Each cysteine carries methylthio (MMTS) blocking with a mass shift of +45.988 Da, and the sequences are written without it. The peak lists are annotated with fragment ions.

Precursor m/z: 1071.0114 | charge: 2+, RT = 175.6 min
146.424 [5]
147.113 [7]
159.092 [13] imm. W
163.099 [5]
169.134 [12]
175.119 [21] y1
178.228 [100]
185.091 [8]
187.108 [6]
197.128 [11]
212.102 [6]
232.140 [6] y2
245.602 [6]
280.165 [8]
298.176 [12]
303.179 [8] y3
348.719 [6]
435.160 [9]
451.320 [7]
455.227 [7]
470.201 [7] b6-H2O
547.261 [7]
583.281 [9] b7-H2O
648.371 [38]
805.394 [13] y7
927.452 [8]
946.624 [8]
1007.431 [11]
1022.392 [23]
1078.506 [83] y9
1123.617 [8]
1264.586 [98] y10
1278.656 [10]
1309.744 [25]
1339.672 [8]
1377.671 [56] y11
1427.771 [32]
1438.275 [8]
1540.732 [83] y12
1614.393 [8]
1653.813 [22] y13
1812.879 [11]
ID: GSGQGTIYLWSWSQTWAGR [99%]
Matched intensity: 50%; Taxon: Mus musculus; Order not fixed by the main ion series: G1-T6, S11-W12, S13-W16

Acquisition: The sample was prepared from Mus musculus. Sample details: strain: TSGFP trophoblast stem cell line; material: trophoblast stem cells; genotype: Tbl1x-3xFlag overexpression; treatment: PD0325901; dose: 3 µM; extract: anti-FLAG co-immunoprecipitation of nuclear extract, on-bead digest; method: Orbitrap Fusion Lumos. Enzyme used for proteolysis: trypsin. Fragmentation method: HCD.